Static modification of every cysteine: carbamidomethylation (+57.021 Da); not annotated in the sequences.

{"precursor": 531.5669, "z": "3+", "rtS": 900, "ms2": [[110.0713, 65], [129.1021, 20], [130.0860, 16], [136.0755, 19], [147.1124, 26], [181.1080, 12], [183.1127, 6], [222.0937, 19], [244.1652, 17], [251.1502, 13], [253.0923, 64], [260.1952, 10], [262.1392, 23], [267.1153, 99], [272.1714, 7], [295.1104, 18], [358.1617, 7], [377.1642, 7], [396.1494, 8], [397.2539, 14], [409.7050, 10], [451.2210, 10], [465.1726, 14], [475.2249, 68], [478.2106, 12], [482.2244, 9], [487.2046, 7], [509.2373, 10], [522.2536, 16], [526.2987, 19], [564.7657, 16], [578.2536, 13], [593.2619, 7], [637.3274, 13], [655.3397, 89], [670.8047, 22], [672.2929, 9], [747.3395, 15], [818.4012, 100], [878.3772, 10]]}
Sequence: HDPDLHMHQGYDK 0.99
Modifications: none
Elemental formula: C68H97N21O22S
Precursor mass error: -3.1 ppm
Matched intensity: 36%
Source protein: Cell division cycle-associated protein 2 (CDCA2, Q69YH5)
Observed mass: 1591.679 Da
Assigned peaks: 147.1124 y1; 262.1392 y2; 482.2244 y4; 747.3395 y6; 878.3772 y7; 564.7657 y9²⁺; 670.8047 y11²⁺; 253.0923 b2; 465.1726 b4; 578.2536 b5; 358.1617 b6²⁺; 129.1021 y1-H2O; 130.0860 y1-NH3; 110.0713 immonium H; 136.0755 immonium Y

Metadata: Organism of origin: Homo sapiens. The sample: strain: K562; treatment: none (nuclear proteome); extract: nuclear extract, FASP digest; method: label-free, SAX fractionation; fraction: SAX pH 6. Enzymatic digestion was performed using trypsin. These are HCD spectra.